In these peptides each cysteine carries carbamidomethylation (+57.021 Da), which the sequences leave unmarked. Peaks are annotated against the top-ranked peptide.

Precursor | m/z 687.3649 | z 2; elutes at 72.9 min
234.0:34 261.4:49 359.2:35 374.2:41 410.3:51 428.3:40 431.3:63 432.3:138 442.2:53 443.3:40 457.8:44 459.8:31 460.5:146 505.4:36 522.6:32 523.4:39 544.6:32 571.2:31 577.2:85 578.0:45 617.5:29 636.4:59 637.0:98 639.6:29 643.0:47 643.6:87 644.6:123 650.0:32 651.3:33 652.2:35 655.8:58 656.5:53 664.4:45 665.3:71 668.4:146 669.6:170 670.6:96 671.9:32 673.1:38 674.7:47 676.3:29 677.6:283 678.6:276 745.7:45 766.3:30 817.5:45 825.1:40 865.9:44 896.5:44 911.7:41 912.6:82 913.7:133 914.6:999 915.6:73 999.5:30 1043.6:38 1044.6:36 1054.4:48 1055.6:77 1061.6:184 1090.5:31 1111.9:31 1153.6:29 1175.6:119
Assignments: y3 (431.3), y4 (544.6), y5 (643.6), y7 (817.5), y8 (914.6), y9 (1061.6), y10 (1175.6), y11²⁺ (637.0), b4 (460.5), b6 (644.6), b10 (1090.5), y8-H2O (896.5), y9-H2O (1043.6), b4-H2O (442.2), a4 (432.3)
What it could be:
* TPNFPSSVLFMK[Label:13C(6)] (0.99)
Modified residues: a heavy SILAC label on K12 | Chemical formula: C58[13C]6H98N14O17S | Error: -0.3 ppm | Share of listed intensity explained: 42% | Bonds covered: 10 of 11 | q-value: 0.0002 | Protein: Myoferlin (Myof, Q69ZN7) | Position in protein: 1336-1347 | Species: Mus musculus | Neutral mass: 1372.715 Da

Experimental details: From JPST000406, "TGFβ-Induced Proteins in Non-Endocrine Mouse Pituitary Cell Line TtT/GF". The sample material stems from Mus musculus. Conditions of this sample: strain: TtT/GF; material: cultured cells; silac mix: vehicle (light) and SB431542 TGFβ receptor I inhibitor (heavy); fraction: fraction 13. Peptides were produced with trypsin as the protease. Which instrument? LTQ Orbitrap. Fragments were measured at unit resolution, so match them within 0.5 m/z.